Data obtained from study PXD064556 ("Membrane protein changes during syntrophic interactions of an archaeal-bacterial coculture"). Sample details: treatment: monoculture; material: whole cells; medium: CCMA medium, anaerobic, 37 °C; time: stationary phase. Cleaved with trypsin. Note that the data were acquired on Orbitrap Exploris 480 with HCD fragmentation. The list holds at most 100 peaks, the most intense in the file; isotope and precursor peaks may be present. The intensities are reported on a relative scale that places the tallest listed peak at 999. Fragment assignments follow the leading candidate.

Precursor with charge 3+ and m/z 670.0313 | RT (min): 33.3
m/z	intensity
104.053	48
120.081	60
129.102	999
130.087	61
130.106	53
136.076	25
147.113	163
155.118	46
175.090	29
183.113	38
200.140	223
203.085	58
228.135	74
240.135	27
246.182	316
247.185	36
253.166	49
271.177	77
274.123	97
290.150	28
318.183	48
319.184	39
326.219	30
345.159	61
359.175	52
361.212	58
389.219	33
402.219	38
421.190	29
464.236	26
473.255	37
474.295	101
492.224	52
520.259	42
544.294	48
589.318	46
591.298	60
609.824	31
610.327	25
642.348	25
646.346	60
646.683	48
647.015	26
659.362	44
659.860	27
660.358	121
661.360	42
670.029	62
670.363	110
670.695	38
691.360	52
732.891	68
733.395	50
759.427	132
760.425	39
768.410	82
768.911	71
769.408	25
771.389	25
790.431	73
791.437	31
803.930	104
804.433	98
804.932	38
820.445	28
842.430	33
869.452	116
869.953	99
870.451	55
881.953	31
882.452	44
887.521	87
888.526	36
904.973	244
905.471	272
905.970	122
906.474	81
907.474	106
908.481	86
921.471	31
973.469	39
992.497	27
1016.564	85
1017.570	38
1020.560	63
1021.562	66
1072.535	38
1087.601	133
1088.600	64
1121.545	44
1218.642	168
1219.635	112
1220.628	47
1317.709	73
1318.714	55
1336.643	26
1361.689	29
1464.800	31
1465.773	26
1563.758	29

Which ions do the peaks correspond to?
y1 +K 147.113, y2 +V 246.182, y3 +D 361.212, y4 +I 474.295, y5 +D 589.318, y6 +A 660.358, y7 +V 759.427, y8 +K 887.521, y9 +E 1016.564, y10 +A 1087.601, y11 +M 1218.642, y11^2+ 609.824, y12 +V 1317.709, y12^2+ 659.362, y13^2+ +F 732.891, y14^2+ +A 768.410, y15^2+ +A 803.930, y16^2+ +M 869.452, y17^2+ +A 904.973, y18^3+ +K 646.346, b2 +AK 200.140, b3 +A 271.177, b4 +M 402.219, b5 +A 473.255, b6 +A 544.294, b7 +F 691.360, b8 +V 790.431, b9 +M 921.471, b11 +AE 1121.545, b17^2+ 881.953, y1-18 129.102, y1-17 130.087, y6-18 642.348, b2-17 183.113, b3-18 253.166, prec^3+ 670.029, int. AM-28 175.090, int. AM 203.085, int. AMA 274.123, int. AAF 290.150, int. AFV 318.183, int. AMAA 345.159, int. AAFV 389.219, int. MAAF 421.190, imm. M 104.053, imm. F 120.081, y1-18 iso1 130.106, y2 iso1 247.185, y11^2+ iso1 610.327, y18^3+ iso1 646.683, y18^3+ iso2 647.015, y12^2+ iso1 659.860, y6 iso1 661.360, prec^3+ iso1 670.363, prec^3+ iso2 670.695, y13^2+ iso1 733.395, y7 iso1 760.425, y14^2+ iso1 768.911, y14^2+ iso2 769.408, b8 iso1 791.437, y15^2+ iso1 804.433, y15^2+ iso2 804.932, y16^2+ iso1 869.953, y16^2+ iso2 870.451, b17^2+ iso1 882.452, y8 iso1 888.526, y17^2+ iso1 905.471, y17^2+ iso2 905.970, y17^2+ iso3 906.474, y9 iso1 1017.570, y10 iso1 1088.600, y11 iso1 1219.635, y11 iso2 1220.628, y12 iso1 1318.714

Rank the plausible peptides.
AKAMAAFVMAEKVADIDVK, near certain